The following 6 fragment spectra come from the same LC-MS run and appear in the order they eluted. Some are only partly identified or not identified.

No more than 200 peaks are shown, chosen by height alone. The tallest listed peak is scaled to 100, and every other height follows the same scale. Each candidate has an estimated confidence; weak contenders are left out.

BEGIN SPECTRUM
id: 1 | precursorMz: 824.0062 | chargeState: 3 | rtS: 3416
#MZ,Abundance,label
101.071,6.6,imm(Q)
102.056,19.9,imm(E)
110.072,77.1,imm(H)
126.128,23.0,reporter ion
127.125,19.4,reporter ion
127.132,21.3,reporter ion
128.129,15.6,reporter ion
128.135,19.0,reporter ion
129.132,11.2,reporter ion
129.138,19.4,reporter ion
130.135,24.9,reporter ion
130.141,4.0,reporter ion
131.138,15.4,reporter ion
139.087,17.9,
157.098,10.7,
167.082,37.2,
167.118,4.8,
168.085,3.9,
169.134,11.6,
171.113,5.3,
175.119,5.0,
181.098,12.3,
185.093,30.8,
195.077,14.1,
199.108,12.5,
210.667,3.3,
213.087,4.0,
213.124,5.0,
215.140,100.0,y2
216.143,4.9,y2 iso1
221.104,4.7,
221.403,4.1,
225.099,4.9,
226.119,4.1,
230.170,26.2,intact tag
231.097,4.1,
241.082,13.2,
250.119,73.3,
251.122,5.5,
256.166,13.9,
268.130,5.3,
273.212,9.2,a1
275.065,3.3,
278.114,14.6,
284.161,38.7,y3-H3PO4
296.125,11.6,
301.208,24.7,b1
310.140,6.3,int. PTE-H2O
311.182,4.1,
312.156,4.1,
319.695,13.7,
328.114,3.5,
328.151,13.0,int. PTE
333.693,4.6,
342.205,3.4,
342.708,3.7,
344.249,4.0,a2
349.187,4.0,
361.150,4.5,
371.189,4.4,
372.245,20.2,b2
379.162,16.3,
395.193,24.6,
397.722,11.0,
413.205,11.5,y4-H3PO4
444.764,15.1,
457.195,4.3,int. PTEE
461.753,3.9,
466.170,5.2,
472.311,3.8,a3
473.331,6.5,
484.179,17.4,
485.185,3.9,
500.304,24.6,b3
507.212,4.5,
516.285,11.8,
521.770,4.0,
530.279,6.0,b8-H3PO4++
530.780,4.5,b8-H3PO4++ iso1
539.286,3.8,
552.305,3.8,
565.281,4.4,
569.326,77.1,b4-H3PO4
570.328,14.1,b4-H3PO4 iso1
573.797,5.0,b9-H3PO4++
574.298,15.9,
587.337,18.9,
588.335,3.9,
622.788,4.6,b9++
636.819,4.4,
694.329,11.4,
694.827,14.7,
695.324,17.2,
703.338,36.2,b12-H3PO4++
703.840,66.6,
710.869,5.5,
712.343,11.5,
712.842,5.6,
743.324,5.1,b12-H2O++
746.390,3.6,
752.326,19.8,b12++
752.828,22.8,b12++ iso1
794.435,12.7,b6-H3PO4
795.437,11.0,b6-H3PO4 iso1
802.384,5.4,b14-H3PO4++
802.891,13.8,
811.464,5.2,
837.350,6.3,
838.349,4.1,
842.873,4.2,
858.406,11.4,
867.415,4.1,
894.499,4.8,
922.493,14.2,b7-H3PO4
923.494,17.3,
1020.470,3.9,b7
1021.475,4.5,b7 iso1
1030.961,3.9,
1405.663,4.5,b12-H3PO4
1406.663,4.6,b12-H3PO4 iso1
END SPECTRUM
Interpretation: (+229.16)-AAQS(+79.97)PQQHSSGDPTEEES(+79.97)PV
Probability: 0.98
Elemental formula: C92[13C]4H151N26[15N]O45P2; Bonds covered: 7 of 19

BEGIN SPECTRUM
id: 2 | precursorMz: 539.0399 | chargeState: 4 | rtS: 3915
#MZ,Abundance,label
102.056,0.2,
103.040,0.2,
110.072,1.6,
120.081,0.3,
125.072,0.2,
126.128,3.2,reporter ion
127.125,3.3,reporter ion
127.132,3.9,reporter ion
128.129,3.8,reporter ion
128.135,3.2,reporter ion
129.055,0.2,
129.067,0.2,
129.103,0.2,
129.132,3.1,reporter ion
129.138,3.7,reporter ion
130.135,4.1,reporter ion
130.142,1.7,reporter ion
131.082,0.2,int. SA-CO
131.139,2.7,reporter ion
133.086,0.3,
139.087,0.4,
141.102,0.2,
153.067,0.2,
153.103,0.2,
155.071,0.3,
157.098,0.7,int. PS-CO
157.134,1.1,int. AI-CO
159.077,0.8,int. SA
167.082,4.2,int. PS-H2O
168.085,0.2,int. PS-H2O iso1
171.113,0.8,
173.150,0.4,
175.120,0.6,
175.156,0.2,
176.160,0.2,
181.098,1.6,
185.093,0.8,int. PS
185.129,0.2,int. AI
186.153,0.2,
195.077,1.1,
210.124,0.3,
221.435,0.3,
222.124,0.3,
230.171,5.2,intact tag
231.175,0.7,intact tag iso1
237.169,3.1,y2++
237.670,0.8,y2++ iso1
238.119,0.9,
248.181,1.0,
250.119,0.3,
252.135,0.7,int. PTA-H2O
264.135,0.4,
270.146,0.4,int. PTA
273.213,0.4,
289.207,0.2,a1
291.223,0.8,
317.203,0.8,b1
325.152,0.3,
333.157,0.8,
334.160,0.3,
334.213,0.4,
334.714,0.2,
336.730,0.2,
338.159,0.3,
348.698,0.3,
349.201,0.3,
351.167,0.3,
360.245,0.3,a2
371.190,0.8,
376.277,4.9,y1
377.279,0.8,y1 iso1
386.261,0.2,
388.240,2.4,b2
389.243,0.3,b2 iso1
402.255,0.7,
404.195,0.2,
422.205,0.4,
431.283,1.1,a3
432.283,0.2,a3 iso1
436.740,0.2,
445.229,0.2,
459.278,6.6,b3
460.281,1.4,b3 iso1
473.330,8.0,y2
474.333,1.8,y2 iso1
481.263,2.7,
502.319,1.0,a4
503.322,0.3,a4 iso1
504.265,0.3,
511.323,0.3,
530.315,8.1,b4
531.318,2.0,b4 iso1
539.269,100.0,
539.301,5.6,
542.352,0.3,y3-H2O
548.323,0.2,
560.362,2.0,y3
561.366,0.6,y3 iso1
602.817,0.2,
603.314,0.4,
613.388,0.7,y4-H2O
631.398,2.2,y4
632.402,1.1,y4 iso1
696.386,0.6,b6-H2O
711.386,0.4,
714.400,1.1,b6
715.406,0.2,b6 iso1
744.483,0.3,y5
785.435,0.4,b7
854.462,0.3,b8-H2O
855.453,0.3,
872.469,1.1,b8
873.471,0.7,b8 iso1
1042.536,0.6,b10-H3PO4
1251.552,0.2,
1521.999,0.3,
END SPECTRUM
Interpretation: (+229.16)-SAAAPSASST(+79.97)PTAIASPK(+229.16)
Probability: 0.70
Runners-up: (+229.16)-SAAAPSASS(+79.97)TPTAIASPK(+229.16) (0.15); (+229.16)-SAAAPSASSTPT(+79.97)AIASPK(+229.16) (0.10)

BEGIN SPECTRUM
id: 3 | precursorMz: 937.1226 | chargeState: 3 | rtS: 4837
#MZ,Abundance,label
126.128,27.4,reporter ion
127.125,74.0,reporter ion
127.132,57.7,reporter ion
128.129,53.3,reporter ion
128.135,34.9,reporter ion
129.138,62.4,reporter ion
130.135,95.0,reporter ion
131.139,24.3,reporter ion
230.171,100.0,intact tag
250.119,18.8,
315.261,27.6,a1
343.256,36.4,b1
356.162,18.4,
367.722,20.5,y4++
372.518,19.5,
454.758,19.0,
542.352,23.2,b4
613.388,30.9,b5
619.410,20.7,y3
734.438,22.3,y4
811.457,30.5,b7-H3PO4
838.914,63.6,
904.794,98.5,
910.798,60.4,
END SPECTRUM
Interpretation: (+229.16)-LAAGAES(+79.97)PQPASGNSPSEDDRSK(+229.16)
Probability: 0.75
Runners-up: (+229.16)-LAAGAESPQPASGNS(+79.97)PSEDDRSK(+229.16) (0.05)

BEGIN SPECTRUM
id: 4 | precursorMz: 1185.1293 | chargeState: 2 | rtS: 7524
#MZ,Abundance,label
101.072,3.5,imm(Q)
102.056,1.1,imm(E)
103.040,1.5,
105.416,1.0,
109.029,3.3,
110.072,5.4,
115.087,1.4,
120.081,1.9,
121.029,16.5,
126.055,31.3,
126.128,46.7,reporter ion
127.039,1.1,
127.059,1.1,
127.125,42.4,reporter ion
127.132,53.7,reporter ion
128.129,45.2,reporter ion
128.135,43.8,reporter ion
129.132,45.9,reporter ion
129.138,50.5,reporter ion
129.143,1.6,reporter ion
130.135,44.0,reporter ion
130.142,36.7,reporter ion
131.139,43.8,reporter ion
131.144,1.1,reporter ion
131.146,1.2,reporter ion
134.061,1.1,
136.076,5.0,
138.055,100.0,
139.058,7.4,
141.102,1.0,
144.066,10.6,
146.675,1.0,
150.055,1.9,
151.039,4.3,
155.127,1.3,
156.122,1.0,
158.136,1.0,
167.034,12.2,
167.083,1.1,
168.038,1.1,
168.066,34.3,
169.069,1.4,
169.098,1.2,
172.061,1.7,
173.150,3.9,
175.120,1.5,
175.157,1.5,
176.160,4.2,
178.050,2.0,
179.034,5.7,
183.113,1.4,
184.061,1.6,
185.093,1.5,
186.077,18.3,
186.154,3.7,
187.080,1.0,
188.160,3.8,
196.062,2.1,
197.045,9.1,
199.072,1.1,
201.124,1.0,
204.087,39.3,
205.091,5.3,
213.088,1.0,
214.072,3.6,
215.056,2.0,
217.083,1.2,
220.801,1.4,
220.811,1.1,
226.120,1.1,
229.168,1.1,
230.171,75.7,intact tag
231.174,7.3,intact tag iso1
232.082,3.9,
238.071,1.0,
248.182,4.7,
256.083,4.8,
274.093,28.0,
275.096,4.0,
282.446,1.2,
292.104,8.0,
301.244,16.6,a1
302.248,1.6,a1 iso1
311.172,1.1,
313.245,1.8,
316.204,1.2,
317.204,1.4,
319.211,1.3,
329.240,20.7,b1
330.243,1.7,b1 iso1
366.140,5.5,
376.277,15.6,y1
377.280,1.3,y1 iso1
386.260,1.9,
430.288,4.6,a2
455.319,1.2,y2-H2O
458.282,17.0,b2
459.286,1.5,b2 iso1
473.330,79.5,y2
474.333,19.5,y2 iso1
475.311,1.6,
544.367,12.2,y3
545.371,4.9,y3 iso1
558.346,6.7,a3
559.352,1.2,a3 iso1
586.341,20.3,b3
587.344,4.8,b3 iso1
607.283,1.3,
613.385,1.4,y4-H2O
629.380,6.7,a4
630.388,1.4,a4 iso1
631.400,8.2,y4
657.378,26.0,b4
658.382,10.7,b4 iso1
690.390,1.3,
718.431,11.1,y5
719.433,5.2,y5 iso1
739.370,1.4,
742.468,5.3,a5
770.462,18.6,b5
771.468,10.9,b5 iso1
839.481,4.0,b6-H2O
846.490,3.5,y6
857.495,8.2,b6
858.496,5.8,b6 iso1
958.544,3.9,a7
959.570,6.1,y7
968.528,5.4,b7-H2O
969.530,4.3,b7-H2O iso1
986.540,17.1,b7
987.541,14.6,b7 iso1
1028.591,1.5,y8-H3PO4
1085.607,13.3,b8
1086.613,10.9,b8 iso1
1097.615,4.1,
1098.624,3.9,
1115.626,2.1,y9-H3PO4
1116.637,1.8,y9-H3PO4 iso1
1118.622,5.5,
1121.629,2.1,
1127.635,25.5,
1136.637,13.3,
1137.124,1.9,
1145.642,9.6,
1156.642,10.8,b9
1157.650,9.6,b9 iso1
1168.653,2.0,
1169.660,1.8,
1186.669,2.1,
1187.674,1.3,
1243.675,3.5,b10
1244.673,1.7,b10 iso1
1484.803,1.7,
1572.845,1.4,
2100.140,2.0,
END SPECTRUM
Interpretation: (+229.16)-VEQALSEVASS(+79.97)LQSSAPK(+229.16)
Probability: 0.95
Elemental formula: C93[13C]8H172N23[15N]2O37P; Bonds covered: 17 of 17; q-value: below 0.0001

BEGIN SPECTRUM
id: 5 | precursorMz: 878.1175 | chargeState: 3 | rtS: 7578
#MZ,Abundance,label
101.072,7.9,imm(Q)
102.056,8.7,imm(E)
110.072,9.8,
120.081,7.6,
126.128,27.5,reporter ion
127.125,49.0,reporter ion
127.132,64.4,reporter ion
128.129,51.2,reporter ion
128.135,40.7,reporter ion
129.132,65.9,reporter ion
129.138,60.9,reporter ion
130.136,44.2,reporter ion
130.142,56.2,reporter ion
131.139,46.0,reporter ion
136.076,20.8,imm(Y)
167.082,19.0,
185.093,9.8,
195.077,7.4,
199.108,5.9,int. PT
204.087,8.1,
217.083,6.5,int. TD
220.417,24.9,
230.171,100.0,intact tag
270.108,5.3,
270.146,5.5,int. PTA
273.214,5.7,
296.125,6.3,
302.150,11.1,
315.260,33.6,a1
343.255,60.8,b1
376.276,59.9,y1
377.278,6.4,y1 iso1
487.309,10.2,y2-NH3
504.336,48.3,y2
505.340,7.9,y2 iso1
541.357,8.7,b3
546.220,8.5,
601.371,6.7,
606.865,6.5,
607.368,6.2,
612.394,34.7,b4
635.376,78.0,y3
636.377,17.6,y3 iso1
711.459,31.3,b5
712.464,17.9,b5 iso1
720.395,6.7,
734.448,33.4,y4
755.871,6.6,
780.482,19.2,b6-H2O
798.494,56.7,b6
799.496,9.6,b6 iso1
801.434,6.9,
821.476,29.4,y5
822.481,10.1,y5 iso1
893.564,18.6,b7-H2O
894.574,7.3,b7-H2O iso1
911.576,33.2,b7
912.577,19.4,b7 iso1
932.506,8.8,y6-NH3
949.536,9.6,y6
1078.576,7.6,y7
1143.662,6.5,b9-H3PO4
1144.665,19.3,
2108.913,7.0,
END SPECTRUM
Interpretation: (+229.16)-LPTAVSLYS(+79.97)PTDEQSVMQK(+229.16)
Probability: 0.90
Runners-up: (+229.16)-LPTAVSLYSPT(+79.97)DEQSVMQK(+229.16) (0.05)
Elemental formula: C107[13C]8H189N24[15N]2O39PS; Bonds covered: 13 of 18

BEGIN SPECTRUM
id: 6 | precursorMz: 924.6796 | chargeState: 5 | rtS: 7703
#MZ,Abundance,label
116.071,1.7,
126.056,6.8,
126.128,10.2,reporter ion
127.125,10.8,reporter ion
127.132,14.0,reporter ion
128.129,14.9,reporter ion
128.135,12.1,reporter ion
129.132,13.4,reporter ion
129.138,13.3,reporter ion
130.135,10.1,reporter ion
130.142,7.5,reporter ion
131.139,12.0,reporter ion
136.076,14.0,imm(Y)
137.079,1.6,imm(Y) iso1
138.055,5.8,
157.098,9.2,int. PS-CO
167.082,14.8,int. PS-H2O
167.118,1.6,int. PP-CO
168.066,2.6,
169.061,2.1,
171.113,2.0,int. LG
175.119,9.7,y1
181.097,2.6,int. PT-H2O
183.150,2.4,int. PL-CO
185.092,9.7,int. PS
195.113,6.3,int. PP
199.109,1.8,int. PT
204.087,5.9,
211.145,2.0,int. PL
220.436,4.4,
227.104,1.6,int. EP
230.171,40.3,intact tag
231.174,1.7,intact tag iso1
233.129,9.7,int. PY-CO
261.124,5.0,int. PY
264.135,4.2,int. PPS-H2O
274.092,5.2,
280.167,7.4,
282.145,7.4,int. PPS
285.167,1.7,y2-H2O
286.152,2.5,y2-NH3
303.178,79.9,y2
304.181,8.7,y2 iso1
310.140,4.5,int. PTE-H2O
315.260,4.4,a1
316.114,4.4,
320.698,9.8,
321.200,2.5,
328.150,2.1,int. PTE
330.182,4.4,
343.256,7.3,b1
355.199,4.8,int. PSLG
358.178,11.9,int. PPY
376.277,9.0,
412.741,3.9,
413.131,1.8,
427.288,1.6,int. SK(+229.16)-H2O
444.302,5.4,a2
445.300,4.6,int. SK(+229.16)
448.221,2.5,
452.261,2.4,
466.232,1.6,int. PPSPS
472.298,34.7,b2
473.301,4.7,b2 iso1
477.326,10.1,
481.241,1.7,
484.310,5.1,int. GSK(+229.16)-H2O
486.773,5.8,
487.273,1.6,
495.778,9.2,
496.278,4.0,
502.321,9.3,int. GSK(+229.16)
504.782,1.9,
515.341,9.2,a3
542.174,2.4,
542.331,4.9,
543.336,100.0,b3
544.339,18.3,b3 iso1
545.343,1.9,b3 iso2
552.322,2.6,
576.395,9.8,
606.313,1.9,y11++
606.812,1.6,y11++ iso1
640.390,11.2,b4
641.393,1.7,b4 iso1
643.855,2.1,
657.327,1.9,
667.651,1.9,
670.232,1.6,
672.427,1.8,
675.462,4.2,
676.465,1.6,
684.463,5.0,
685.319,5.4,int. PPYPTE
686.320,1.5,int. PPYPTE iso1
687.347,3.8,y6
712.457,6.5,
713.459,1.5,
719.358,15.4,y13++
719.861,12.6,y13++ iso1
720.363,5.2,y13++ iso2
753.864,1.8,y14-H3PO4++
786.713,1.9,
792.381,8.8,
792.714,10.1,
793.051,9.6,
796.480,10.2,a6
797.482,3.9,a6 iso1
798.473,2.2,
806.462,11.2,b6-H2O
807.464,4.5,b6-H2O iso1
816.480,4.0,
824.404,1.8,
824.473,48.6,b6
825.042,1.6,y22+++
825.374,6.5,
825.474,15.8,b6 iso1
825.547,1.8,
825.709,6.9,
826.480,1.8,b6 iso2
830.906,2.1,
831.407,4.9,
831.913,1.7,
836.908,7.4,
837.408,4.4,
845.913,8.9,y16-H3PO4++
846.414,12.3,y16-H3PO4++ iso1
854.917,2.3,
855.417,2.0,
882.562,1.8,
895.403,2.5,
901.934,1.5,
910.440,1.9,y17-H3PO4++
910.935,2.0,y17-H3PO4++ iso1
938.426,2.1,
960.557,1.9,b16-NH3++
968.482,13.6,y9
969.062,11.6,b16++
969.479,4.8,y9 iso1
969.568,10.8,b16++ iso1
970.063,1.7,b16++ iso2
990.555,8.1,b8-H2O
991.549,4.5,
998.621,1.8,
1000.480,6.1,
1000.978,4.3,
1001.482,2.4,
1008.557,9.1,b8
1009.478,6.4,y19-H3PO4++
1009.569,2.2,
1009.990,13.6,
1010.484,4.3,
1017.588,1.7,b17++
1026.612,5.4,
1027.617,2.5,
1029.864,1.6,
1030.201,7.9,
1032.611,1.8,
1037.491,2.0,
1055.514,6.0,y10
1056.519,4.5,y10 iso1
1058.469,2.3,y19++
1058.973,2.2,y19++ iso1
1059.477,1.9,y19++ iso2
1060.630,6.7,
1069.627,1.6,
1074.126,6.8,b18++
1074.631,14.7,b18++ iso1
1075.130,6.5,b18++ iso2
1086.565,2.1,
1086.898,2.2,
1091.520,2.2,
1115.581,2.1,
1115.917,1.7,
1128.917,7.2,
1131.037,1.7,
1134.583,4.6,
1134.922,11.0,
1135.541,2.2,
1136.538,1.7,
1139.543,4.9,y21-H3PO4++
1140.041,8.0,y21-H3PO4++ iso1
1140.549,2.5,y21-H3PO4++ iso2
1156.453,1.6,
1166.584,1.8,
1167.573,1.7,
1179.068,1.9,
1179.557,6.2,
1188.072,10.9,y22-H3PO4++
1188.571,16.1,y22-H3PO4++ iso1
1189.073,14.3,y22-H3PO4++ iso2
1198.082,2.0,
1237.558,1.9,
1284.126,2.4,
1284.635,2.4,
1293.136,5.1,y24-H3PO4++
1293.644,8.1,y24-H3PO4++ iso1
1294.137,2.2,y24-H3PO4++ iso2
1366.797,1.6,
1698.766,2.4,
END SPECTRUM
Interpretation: (+229.16)-LEAPPSPSLGSGLGSK(+229.16)PLPPYPTEPSS(+79.97)PERSPPSPATDQR
Probability: 0.70
Runners-up: (+229.16)-LEAPPSPSLGSGLGSK(+229.16)PLPPYPTEPS(+79.97)SPERSPPSPATDQR (0.15); (+229.16)-LEAPPSPSLGSGLGSK(+229.16)PLPPYPT(+79.97)EPSSPERSPPSPATDQR (0.05)

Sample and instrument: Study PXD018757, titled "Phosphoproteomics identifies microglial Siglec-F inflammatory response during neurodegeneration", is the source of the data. This one is from Mus musculus. Phosphoproteomics of mouse models of neurodegeneration (CK-p25, 5XFAD, Tau P301S) in hippocampus and cortex, compared with wild-type or control mice. TMT-multiplexed peptides were enriched for phosphotyrosine, MAPK/CDK substrate motifs or global phosphopeptides. Urea lysis, trypsin digestion, TMT 6/10-plex labelling, pTyr IP plus IMAC, pSer/pThr motif IP, high-pH fractionation, Fe-NTA; nanoLC-MS/MS on Q Exactive Plus/HF-X Orbitrap, HCD. Experimental condition: method: TMT labelled, phosphopeptide enrichment, LC-MS/MS. Proteins were subjected to digestion with trypsin. Fragmentation used: HCD.